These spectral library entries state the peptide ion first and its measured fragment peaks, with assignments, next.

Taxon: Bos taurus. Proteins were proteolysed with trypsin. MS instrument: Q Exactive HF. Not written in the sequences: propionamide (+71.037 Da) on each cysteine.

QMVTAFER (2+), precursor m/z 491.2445
70.066 418
72.081 999 immonium V
86.097 724
90.106 197
102.055 188 immonium E
110.071 275
110.657 165
136.075 240
147.113 261
175.118 391 y1
184.107 436
212.954 328
212.977 383
214.100 261
242.095 426 b2-H2O
265.201 180
357.231 185
451.229 366 y3
482.237 828 p-H2O^2
522.260 489 y4
623.314 752 y5
722.373 531 y6
723.386 217
730.416 206
902.927 205
Posterior probability: 0.99

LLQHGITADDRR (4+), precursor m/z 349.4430
104.053 197
110.072 463 immonium H
115.087 151
120.081 569
129.102 805
130.086 193
136.075 999
147.113 441
157.097 272
159.113 234
166.113 218 y2^2
170.184 155
175.119 761 y1
199.180 770 a2
212.955 324
212.979 360
223.626 841 y3^2
227.176 279 b2
235.640 416
236.629 583
246.156 211
260.192 152
272.172 197
313.160 487
332.158 182
347.513 342 y9^3
367.181 209 y6^2
384.194 284
384.524 311
442.281 298
452.236 603 y8^2
466.232 228
470.275 303
472.255 401
520.767 331 y9^2
597.266 240
813.606 160
Posterior probability: 0.99